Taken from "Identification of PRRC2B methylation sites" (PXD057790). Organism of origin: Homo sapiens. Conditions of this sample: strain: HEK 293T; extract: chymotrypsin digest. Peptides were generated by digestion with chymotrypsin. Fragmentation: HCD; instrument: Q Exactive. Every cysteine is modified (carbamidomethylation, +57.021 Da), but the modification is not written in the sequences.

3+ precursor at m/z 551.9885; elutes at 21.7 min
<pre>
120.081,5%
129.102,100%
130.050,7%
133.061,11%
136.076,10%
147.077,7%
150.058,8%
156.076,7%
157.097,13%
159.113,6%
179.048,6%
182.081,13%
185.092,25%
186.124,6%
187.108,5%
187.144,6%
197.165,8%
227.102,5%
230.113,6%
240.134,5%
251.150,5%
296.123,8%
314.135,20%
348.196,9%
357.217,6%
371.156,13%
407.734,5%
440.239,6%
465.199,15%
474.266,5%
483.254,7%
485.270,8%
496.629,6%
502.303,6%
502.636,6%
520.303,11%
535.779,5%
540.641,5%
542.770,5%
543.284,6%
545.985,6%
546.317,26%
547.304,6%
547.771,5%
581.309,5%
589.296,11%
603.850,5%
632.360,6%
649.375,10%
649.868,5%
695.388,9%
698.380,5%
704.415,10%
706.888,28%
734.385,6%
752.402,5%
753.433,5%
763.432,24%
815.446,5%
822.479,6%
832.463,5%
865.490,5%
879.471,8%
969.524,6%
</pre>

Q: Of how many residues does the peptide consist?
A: Number of residues: 15.

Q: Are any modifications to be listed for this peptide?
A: Modifications to report: none.

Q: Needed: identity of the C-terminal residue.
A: M, that is, methionine.

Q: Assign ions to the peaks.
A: 706.888 is y13++, 546.317 is p-NH3+++, 763.432 is y14++, 649.375 is y12++, 704.415 is y7, 485.270 is y9++, 150.058 is y1, 357.217 is b3, 545.985 is p-H2O+++, 969.524 is y9, 822.479 is b7, 815.446 is y8-NH3, 698.380 is y13-NH3++, 832.463 is y8, 603.850 is b11++

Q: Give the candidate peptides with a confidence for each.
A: KLDSKIHQGAKKGLM
Certainty: 0.99
Runners-up: none in contention

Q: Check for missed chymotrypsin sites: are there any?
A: 2, after L2 and L14.

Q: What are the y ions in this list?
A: y1, y7, y8, y9, y12, y13 and y14.

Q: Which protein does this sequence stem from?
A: Activating signal cointegrator 1 (TRIP4, Q15650), residues 561 to 575.